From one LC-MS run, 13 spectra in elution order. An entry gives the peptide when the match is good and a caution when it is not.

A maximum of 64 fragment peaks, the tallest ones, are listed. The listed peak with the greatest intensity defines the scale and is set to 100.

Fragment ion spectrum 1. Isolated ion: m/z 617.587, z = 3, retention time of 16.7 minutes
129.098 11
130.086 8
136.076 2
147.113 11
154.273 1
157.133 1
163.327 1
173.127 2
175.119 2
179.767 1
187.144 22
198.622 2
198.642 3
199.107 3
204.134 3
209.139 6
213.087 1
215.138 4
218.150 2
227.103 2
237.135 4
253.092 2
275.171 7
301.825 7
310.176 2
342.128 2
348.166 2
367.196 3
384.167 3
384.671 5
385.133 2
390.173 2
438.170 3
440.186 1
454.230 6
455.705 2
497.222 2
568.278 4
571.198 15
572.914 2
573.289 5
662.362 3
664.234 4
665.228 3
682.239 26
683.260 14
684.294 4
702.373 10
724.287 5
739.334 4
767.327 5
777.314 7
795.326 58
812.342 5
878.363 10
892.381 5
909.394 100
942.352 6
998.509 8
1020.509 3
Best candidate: AGGHDEDLM(ox)PEDNSGYK
Est. probability: 99%
Chemical formula: C75H111N21O32S
Bonds covered: 10 of 16
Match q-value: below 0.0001
Source protein: Rho GDP-dissociation inhibitor (SMACR_04679, A0A8S8ZS16)
Position in protein: 2-18
Organism: Sordaria macrospora
Residues the ladder does not order: A1-D5, E6-D7, E11-D12
Interpreted peaks: y8 = 909.394, b8 = 795.326, b7 = 682.239, y1 = 147.113, b9-CH4SO = 878.363, y1-NH3 = 130.086, b8-H2O = 777.314, b9 = 942.352, y4 = 454.230, y7 = 812.342, a8 = 767.327, b7-H2O = 664.234, y5 = 568.278, y3 = 367.196, internal PE-CO = 199.107, b5 = 438.170, internal PED = 342.128, Imm-Y = 136.076, internal HD = 253.092, internal PE = 227.103, y2 = 310.176

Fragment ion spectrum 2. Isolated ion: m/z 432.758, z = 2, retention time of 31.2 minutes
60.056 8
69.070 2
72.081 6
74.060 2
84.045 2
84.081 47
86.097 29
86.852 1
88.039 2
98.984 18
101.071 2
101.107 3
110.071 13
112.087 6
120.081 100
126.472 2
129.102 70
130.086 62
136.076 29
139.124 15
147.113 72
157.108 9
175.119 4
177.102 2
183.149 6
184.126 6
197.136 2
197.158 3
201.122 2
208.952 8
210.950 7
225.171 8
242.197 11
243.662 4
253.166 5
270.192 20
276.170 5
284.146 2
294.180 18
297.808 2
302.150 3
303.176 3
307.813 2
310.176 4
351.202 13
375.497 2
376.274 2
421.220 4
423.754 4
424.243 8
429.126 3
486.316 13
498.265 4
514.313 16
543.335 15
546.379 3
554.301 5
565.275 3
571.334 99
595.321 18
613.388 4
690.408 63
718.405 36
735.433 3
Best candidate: RIPFGFK
Est. probability: 99%
Chemical formula: C43H65N11O8
Bonds covered: 5 of 6
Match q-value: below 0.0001
Source protein: DNA-directed RNA polymerase subunit (SMACR_05005, A0A8S9A4X7)
Position in protein: 788-794
Organism: Sordaria macrospora
Residues the ladder does not order: R1-I2
Interpreted peaks: Imm-F = 120.081, b5 = 571.334, y1 = 147.113, y1-H2O = 129.102, a6 = 690.408, y1-NH3 = 130.086, Imm-K-NH3 = 84.081, b6 = 718.405, Imm-L/I = 86.097, b2 = 270.192, y2 = 294.180, y5 = 595.321, b4 = 514.313, a4 = 486.316, y3 = 351.202, a2 = 242.197, precursor-NH3++ = 424.243, Imm-R-NH3 = 112.087, b2-NH3 = 253.166, y2-H2O = 276.170, precursor-H2O++ = 423.754, y4 = 498.265, Imm-K = 101.107, internal PFG = 302.150

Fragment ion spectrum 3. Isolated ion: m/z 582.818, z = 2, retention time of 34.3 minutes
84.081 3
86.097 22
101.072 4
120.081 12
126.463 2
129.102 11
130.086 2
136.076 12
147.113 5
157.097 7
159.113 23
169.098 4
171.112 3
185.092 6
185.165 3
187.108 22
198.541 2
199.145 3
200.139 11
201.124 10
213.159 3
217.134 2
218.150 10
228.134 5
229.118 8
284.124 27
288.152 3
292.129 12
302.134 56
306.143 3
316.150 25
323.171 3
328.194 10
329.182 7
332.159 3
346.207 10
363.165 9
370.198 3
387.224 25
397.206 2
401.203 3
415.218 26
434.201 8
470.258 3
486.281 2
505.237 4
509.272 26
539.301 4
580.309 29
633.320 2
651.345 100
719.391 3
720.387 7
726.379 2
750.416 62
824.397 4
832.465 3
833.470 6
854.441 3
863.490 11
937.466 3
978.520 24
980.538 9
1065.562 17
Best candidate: VSDLVAAYQAK
Est. probability: 99%
Chemical formula: C52H85N13O17
Bonds covered: 10 of 10
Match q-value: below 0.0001
Source protein: DNA-directed RNA polymerase III subunit RPC3 (SMACR_07798, A0A8S8ZNQ8)
Position in protein: 121-131
Organism: Sordaria macrospora
Residues the ladder does not order: none
Interpreted peaks: y6 = 651.345, y7 = 750.416, b3 = 302.134, y5 = 580.309, b3-H2O = 284.124, y4 = 509.272, b4 = 415.218, a4 = 387.224, internal SDL = 316.150, y9 = 978.520, a2 = 159.113, b2 = 187.108, Imm-L/I = 86.097, y10 = 1065.562, Imm-Y = 136.076, internal YQ = 292.129, y2-H2O = 200.139, y8 = 863.490, y1-H2O = 129.102, y3 = 346.207, y2-NH3 = 201.124, y2 = 218.150, internal AYQ = 363.165, internal AAYQ = 434.201, internal DL = 229.118, y3-NH3 = 329.182, y1 = 147.113, b2-H2O = 169.098, Imm-Q = 101.072, internal LV = 213.159, Imm-K-NH3 = 84.081, internal AAY = 306.143, internal LV-CO = 185.165, internal VA = 171.112, b4-H2O = 397.206, y1-NH3 = 130.086

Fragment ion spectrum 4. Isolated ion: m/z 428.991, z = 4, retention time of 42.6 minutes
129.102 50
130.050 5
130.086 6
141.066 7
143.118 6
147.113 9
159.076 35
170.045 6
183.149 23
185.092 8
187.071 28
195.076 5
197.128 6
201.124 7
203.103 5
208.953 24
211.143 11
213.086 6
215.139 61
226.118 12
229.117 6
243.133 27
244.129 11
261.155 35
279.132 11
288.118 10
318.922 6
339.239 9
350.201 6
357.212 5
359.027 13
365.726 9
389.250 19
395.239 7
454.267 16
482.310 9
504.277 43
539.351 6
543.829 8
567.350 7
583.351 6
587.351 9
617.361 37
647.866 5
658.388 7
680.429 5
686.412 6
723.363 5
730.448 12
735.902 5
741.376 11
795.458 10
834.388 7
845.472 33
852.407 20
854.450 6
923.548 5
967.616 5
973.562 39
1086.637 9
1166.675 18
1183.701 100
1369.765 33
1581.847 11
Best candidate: LETGEPLKDILDKNK
Est. probability: 99%
Chemical formula: C75H129N19O26
Bonds covered: 12 of 14
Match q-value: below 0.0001
Source protein: Mannose-6-phosphate isomerase (SMACR_09165, A0A8S8ZWY9)
Position in protein: 65-79
Organism: Sordaria macrospora
Residues the ladder does not order: L1-E2, G4-E5
Interpreted peaks: y10 = 1183.701, a2 = 215.139, y1-H2O = 129.102, y4 = 504.277, y8 = 973.562, y5 = 617.361, internal TG = 159.076, y2 = 261.155, y7 = 845.472, y12 = 1369.765, internal GE = 187.071, b2 = 243.133, internal PL-CO = 183.149, y3 = 389.250, y10-NH3 = 1166.675, internal PLKD = 454.267, y6 = 730.448, y14-H2O = 1581.847, y2-NH3 = 244.129, internal PL = 211.143, internal ETG = 288.118, y6++ = 365.726, y1 = 147.113, internal PLK = 339.239, y9++ = 543.829, internal DI-CO = 201.124, internal TG-H2O = 141.066, y10+++ = 395.239, internal PLKDI = 567.350, y10-H2O++ = 583.351, y1-NH3 = 130.086, internal DI = 229.117, internal PLKDIL = 680.429, y11-H2O++ = 647.866, y6-NH3++ = 357.212

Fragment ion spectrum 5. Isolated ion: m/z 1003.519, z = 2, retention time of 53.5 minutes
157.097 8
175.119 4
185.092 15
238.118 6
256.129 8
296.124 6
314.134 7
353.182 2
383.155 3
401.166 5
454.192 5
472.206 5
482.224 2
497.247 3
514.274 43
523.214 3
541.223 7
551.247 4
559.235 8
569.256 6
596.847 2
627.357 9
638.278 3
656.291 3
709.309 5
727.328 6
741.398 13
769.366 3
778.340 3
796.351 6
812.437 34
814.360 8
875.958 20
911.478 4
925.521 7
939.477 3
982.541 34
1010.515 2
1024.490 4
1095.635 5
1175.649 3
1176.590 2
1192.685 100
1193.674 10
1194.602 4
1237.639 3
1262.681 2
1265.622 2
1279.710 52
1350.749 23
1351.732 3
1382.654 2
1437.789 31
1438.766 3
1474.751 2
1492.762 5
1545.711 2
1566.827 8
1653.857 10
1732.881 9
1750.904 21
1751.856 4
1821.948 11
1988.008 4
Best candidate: SPAPSESASPIGIANLPNQR
Est. probability: 99%
Chemical formula: C85H140N26O30
Bonds covered: 16 of 19
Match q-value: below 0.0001
Source protein: Septin-type G domain-containing protein (SMACR_02641, A0A8S9A615)
Position in protein: 2-21
Organism: Sordaria macrospora
Residues the ladder does not order: S1-P2, P17-Q19
Interpreted peaks: y11 = 1192.685, y12 = 1279.710, y4 = 514.274, y9 = 982.541, y7 = 812.437, y14 = 1437.789, y13 = 1350.749, y17 = 1750.904, y17++ = 875.958, b2 = 185.092, y6 = 741.398, y18 = 1821.948, y16 = 1653.857, y5 = 627.357, internal PSESAS = 559.235, b3 = 256.129, a2 = 157.097, y15 = 1566.827, b9 = 814.360, internal PSE = 314.134, y8 = 925.521, b9-H2O = 796.351, b3-H2O = 238.118, b8 = 727.328, internal PSE-H2O = 296.124, b6 = 569.256, internal PSES = 401.166, internal PSESA = 472.206, b16 = 1492.762, b8-H2O = 709.309, y10 = 1095.635, b13 = 1194.602, b6-H2O = 551.247, y18++ = 911.478, y1 = 175.119, b11 = 1024.490, b7-H2O = 638.278, b7 = 656.291, y4-NH3 = 497.247, y11-NH3 = 1175.649, b4 = 353.182, internal PAPSE = 482.224, y11++ = 596.847, b13-H2O = 1176.590, y12-NH3 = 1262.681, b16-H2O = 1474.751

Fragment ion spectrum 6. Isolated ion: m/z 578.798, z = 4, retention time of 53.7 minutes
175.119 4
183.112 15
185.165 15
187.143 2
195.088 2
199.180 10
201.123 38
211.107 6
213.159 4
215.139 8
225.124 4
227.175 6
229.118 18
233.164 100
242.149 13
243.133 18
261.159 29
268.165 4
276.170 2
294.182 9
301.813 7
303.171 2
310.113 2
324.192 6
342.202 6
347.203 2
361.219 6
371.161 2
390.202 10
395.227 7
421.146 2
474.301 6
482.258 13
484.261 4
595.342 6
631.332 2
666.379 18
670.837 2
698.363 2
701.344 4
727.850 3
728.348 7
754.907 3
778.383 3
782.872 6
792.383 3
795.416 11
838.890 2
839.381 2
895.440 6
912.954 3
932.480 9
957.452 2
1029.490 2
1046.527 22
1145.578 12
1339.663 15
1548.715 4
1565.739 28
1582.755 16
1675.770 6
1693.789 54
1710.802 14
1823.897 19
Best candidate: FLEVLQQDGHVNHEALSTFK
Est. probability: 99%
Chemical formula: C104H158N28O32
Bonds covered: 16 of 19
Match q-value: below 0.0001
Source protein: UDP-glucose:glycoprotein glucosyltransferase (SMACR_03536, A0A8S9A3Y6)
Position in protein: 86-105
Organism: Sordaria macrospora
Residues the ladder does not order: F1-L2, G9-H10, F19-K20
Interpreted peaks: a2 = 233.164, y15-NH3 = 1693.789, internal LS = 201.123, b2 = 261.159, y14-NH3 = 1565.739, y9 = 1046.527, y16 = 1823.897, internal LE = 243.133, internal EV = 229.118, y6 = 666.379, y14 = 1582.755, internal LS-H2O = 183.112, internal VL-CO = 185.165, y12 = 1339.663, y15 = 1710.802, internal LQ = 242.149, y4 = 482.258, y10 = 1145.578, y7 = 795.416, b3 = 390.202, y2 = 294.182, y8 = 932.480, internal LE-CO = 215.139, y3 = 395.227, y5 = 595.342, internal LEV-H2O = 324.192, internal LEV = 342.202, internal EV-H2O = 211.107, y14-H2O++ = 782.872, internal VL = 213.159, internal LE-H2O = 225.124, y13++ = 727.850, y7-NH3 = 778.383, y9-NH3 = 1029.490, internal GH = 195.088, internal DGH = 310.113, y2-H2O = 276.170

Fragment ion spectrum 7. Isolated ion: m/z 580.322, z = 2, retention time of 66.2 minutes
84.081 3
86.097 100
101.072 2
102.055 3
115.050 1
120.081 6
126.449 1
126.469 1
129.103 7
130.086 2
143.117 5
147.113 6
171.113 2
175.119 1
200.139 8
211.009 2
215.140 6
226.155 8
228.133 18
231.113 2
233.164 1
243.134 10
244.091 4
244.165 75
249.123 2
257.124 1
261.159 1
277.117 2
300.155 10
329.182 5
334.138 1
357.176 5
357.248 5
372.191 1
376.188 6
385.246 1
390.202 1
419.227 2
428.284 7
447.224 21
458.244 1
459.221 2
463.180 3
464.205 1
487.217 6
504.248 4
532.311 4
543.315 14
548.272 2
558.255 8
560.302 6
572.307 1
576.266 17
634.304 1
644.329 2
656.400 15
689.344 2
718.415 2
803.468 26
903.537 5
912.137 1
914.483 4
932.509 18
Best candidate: GGIEFIDAIPK
Est. probability: 99%
Chemical formula: C54H86N12O16
Bonds covered: 9 of 10
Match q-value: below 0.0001
Source protein: Phenylacetyl-CoA ligase (SMACR_01356, A0A8S8ZUW7)
Position in protein: 541-551
Organism: Sordaria macrospora
Residues the ladder does not order: none
Interpreted peaks: Imm-L/I = 86.097, y2 = 244.165, y7 = 803.468, internal GIEF = 447.224, b3 = 228.133, y8 = 932.509, y6 = 656.400, y5 = 543.315, internal IE = 243.134, internal GIE = 300.155, y2-H2O = 226.155, a3 = 200.139, y1-H2O = 129.103, y4 = 428.284, internal FID = 376.188, y1 = 147.113, internal IE-CO = 215.140, Imm-F = 120.081, internal GI-CO = 143.117, b4 = 357.176, a4 = 329.182, y3 = 357.248, b5 = 504.248, y8-H2O = 914.483, Imm-K-NH3 = 84.081, Imm-E = 102.055, internal EF-CO = 249.123, internal EF = 277.117, internal GI = 171.113, y1-NH3 = 130.086, internal FI-CO = 233.164, internal IEF-H2O = 372.191, internal FI = 261.159, b2 = 115.050, internal IEF = 390.202, y8-NH3++ = 458.244

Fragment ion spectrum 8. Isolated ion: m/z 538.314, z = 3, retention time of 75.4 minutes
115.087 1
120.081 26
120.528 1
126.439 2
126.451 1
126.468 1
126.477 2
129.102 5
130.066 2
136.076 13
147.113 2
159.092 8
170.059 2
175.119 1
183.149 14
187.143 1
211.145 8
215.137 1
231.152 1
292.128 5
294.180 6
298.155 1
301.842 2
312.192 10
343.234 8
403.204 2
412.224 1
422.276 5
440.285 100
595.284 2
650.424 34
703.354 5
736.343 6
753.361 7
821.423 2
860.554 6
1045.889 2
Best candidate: WKYQFPLPIPPVK
Est. probability: 90%
Chemical formula: C83H121N17O16
Bonds covered: 5 of 12
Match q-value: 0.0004
Source protein: Bilirubin oxidase (SMACR_07604, A0A8S9A408)
Position in protein: 34-46
Organism: Sordaria macrospora
Residues the ladder does not order: W1-F5, P6-L7, P8-I9, P11-V12
Interpreted peaks: y4 = 440.285, y6 = 650.424, Imm-F = 120.081, internal PL-CO = 183.149, Imm-Y = 136.076, internal PL = 211.145, y3 = 343.234, Imm-W = 159.092, b5 = 753.361, internal PPV = 294.180, y8 = 860.554, b5-NH3 = 736.343, y8-NH3++ = 422.276, internal YQ = 292.128, y1-H2O = 129.102, y1 = 147.113, b2-NH3 = 298.155

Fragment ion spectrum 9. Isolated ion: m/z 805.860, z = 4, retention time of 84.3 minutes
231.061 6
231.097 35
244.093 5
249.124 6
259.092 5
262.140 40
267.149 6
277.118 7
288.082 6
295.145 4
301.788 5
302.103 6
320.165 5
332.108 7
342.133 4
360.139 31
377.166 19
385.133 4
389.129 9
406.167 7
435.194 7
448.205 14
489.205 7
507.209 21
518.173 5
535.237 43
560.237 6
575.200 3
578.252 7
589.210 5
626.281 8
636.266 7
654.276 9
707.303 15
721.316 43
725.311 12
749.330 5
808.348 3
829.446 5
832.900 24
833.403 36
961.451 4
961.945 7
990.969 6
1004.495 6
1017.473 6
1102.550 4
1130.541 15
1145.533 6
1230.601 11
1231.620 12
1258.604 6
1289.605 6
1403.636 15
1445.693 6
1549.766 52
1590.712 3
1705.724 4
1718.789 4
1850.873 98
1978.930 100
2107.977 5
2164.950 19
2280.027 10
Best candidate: TEEFFATDDGEGAWDYRPEGILWSADDK
Est. probability: 99%
Chemical formula: C144H198N34O51
Bonds covered: 19 of 27
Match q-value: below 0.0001
Source protein: Dipeptidyl-peptidase V (SMACR_04565, A0A8S9A5Q7)
Position in protein: 350-377
Organism: Sordaria macrospora
Residues the ladder does not order: T1-E2, T7-D8, D9-G10, Y16-R17, P18-E19, G20-L22, D27-K28
Interpreted peaks: y17 = 1978.930, y15 = 1850.873, y13 = 1549.766, y6 = 721.316, y5 = 535.237, y2 = 262.140, y14++ 13C = 833.403, b2 = 231.097, b3 = 360.139, y14++ = 832.900, b4 = 507.209, y3 = 377.166, b6-H2O = 707.303, y4 = 448.205, b6 = 725.311, y11 = 1230.601, y20 = 2280.027, b5 = 654.276, internal TDDG = 389.129, a5 = 626.281, internal EF = 277.118, y16++ 13C = 961.945, b5-H2O = 636.266, b4-H2O = 489.205, internal TDD = 332.108, internal FF-CO = 267.149, internal DDG = 288.082, internal EF-CO = 249.124, y9 = 1004.495, internal DD = 231.061, internal GEG = 244.093, internal EE = 259.092, y18 = 2107.977, internal FF = 295.145, y16++ = 961.451, b3-H2O = 342.133, b7-H2O = 808.348

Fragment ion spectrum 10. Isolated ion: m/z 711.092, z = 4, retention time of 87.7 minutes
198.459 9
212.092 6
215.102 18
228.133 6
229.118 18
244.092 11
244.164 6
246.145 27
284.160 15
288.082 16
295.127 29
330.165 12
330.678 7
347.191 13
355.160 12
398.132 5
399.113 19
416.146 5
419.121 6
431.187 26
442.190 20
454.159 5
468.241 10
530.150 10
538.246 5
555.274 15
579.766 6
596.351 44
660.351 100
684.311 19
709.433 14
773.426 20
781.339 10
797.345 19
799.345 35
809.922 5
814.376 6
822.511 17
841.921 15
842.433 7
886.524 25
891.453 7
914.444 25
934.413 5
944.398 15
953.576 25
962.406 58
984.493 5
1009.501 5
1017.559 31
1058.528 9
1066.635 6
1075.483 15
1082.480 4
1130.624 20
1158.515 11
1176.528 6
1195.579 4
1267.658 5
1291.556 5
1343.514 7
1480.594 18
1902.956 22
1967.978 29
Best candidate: DVQDGDMIWVHDYHLMLLPQM(ox)LR
Est. probability: 90%
Chemical formula: C126H193N33O36S3
Bonds covered: 9 of 22
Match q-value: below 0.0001
Source protein: Trehalose-6-phosphate synthase (SMACR_06043, A0A8S8ZHB7)
Position in protein: 141-163
Organism: Sordaria macrospora
Residues the ladder does not order: D1-V2, Q3-I8, H11-H14, P19-R23
Interpreted peaks: y5 = 660.351, y8 = 1017.559, y15 = 1967.978, y7 = 886.524, y9 = 1130.624, y6 = 773.426, b2 = 215.102, y7-CH4SO = 822.511, internal DGD = 288.082, y13++ = 841.921, y6-CH4SO = 709.433, y14++ = 891.453, y5++ = 330.678, y9-CH4SO = 1066.635, internal DGDM = 419.121, y13-CH4SO++ = 809.922, y15++ = 984.493, b18-H2O++ = 1082.480

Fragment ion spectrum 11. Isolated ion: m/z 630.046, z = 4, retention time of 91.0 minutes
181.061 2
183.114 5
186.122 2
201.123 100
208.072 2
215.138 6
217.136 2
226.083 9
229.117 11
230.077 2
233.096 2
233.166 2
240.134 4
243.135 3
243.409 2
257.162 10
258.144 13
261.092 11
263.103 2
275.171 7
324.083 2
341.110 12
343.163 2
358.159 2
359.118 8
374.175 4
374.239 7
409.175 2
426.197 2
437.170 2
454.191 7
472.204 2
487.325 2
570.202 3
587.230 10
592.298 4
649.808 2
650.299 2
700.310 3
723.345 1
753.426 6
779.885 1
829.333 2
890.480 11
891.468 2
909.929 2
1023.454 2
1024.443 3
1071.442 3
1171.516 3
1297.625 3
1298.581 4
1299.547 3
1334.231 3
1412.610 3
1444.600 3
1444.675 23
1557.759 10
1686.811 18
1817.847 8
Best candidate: DIENDLMELFDYEHHELVQK
Est. probability: 99%
Chemical formula: C111H165N27O38S
Bonds covered: 14 of 19
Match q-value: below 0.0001
Source protein: RNA helicase (SMACR_04342, A0A8S9A3V3)
Position in protein: 350-369
Organism: Sordaria macrospora
Residues the ladder does not order: D1-I2, D11-E13, H15-E16, Q19-K20
Interpreted peaks: a2 = 201.123, y11 = 1444.675, y13 = 1686.811, y2-NH3 = 258.144, internal END-H2O = 341.110, b2 = 229.117, y7 = 890.480, internal ME = 261.092, b5 = 587.230, y12 = 1557.759, y2-H2O = 257.162, y14 = 1817.847, internal END = 359.118, b4-H2O = 454.191, y2 = 275.171, y3 = 374.239, internal IE-CO = 215.138, y6 = 753.426, internal LME = 374.175, b6 = 700.310, b5-NH3 = 570.202, internal IE = 243.135, y10 = 1297.625, internal ME-CO = 233.096, internal FD = 263.103, b4 = 472.204, y4 = 487.325, b3 = 358.159, internal NDL = 343.163, internal ND = 230.077

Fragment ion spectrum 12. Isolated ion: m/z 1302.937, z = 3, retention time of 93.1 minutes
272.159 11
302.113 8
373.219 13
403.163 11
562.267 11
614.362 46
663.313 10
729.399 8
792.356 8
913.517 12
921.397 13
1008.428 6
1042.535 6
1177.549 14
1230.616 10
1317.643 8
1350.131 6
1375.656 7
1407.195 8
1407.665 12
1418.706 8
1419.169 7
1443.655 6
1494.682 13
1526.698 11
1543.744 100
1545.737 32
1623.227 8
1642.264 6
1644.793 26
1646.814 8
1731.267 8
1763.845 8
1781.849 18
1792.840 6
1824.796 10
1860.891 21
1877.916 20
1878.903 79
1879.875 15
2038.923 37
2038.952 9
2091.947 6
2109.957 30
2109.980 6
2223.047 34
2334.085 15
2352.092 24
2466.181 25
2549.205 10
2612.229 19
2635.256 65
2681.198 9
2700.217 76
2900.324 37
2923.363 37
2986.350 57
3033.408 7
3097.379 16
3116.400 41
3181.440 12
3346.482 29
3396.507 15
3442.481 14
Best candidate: FIWDTEESSLSM(ox)IELAC(cam)PHTPESGMEALDQITPR
Est. probability: 99%
Chemical formula: C168H260N42O59S3
Bonds covered: 21 of 33
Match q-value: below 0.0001
Source protein: AA1-like domain-containing protein (SMACR_04579, A0A8S9A4B2)
Position in protein: 114-147
Organism: Sordaria macrospora
Residues the ladder does not order: F1-D4, S9-L10, M12-I13, P21-E22, G24-E26, A27-L28, Q30-I31, T32-R34
Interpreted peaks: y14 = 1543.744, y17 = 1878.903, y24-CH4SO = 2635.256, y5 = 614.362, y18 = 2038.923, y20 = 2223.047, y15 = 1644.793, y21 = 2352.092, y17-H2O = 1860.891, y23 = 2612.229, y16 = 1781.849, y21-H2O = 2334.085, y3 = 373.219, b7 = 921.397, y8 = 913.517, internal WDT = 403.163, b4 = 562.267, y14-NH3 = 1526.698, y11 = 1230.616, b5 = 663.313, y16-H2O = 1763.845, b6 = 792.356, y12 = 1317.643, internal WD = 302.113, y6 = 729.399, y19-H2O = 2091.947, b8 = 1008.428, y24++ = 1350.131, y19 = 2109.980

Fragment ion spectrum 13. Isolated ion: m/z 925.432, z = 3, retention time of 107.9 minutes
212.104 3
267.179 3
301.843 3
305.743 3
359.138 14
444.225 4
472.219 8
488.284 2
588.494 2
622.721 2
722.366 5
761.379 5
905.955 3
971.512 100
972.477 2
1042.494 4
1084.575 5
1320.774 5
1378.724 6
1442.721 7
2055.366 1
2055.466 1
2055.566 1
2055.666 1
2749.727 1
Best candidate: DTNSYSFMWSIPNM(ox)IPLSADEIAR
Est. probability: 55%
Interpreted peaks: y9 = 971.512, internal PNM(ox) = 359.138, internal IPNM(ox) = 472.219, y13 = 1442.721, y13-CH4SO = 1378.724, y7 = 761.379, y16-H2O++ = 905.955, internal PN = 212.104, y4 = 488.284

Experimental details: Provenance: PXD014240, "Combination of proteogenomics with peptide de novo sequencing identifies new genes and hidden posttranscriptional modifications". The sample was obtained from Sordaria macrospora. Sample details: strain: R19027 (wild type); genotype: wild type; genome: PRJNA391581; material: mycelium; time: 7 days; medium: BMM liquid medium; method: trypsin digestion, pH 8. The protein sample was treated with trypsin for digestion.